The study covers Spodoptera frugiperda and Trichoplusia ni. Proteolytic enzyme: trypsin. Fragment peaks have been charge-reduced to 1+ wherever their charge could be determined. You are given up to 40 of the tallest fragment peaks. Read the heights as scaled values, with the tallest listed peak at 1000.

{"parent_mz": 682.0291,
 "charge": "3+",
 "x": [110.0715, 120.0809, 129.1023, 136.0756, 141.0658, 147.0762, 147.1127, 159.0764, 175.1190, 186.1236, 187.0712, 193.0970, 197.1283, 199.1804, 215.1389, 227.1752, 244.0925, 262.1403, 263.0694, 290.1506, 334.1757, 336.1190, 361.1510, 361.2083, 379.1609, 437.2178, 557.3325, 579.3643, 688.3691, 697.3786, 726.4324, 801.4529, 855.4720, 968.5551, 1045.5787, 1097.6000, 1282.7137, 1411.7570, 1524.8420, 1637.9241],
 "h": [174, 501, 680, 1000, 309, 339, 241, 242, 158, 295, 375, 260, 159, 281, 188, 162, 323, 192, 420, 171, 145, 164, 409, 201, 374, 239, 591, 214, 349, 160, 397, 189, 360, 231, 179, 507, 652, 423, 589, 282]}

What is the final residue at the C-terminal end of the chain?
Lysine, written K.

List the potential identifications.
ADGYILEGKELEFYLRK, probability 99%

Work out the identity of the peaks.
136.08 immonium Y, 129.10 y1-H2O, 1282.71 y10, 1524.84 y12, 1097.60 y8, 120.08 immonium F, 1411.76 y11, 726.43 y5, 187.07 b2, 855.47 y6, 244.09 b3, 186.12 int. GK, 1637.92 y13, 199.18 int. IL-CO, 159.08 a2, 147.11 y1, 968.56 y7, 579.36 y4, 336.12 int. DGY, 227.18 int. IL, 697.38 y11-H2O++, 334.18 int. GYI

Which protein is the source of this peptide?
Small ribosomal subunit protein eS8 (RpS8, Q8WQI5, Spodoptera frugiperda), residues 185 to 201; number of other genes with the same peptide: 2.

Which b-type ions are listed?
b2 and b3.